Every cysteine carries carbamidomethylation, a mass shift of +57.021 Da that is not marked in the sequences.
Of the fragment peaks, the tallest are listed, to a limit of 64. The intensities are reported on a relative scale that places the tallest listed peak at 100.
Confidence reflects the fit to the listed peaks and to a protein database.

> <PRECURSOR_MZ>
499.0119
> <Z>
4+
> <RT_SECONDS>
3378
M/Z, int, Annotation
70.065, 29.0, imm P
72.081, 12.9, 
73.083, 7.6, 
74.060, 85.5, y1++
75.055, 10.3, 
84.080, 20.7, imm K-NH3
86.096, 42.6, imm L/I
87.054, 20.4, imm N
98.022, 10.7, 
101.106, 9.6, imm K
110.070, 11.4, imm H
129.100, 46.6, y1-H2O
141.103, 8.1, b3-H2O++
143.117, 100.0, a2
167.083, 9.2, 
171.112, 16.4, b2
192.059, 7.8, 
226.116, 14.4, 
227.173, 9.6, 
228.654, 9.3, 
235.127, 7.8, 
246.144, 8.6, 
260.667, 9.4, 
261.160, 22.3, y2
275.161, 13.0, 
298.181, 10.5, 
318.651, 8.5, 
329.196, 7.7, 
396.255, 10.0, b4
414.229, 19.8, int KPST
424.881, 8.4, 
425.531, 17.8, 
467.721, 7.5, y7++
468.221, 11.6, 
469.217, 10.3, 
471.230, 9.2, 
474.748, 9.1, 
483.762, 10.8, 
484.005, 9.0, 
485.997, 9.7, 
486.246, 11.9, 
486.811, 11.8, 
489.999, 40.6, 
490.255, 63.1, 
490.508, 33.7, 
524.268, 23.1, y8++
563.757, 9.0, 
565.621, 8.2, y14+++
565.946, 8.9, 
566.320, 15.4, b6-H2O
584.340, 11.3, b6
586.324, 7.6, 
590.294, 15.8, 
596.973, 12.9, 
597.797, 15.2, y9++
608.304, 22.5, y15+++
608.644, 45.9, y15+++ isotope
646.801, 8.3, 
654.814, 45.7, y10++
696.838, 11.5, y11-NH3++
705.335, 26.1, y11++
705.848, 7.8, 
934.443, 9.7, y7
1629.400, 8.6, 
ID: GIKPSTTNFLHEYMINK
ID confidence: confident
Molecular formula: C90H141N23O26S
Error: +2.3 ppm
Bonds covered: 10 of 16
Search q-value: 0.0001
Protein match: Mitochondrial glycoprotein (L484_009891, W9S1Z5)
Observed mass: 1992.018 Da
Order not shown by the fragments: G1-I2, S5-T6, H11-I15

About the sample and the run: The sample originates from Morus alba. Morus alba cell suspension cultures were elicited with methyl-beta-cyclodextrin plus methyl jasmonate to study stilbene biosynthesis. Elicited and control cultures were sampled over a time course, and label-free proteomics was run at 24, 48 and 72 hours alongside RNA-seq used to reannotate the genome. Experimental condition: material: suspension culture cells; extract: total protein, phenol extraction, tryptic digest. Peptides were produced with trypsin as the protease. Instrument and fragmentation method: 6550 iFunnel Q-TOF LC/MS, CID.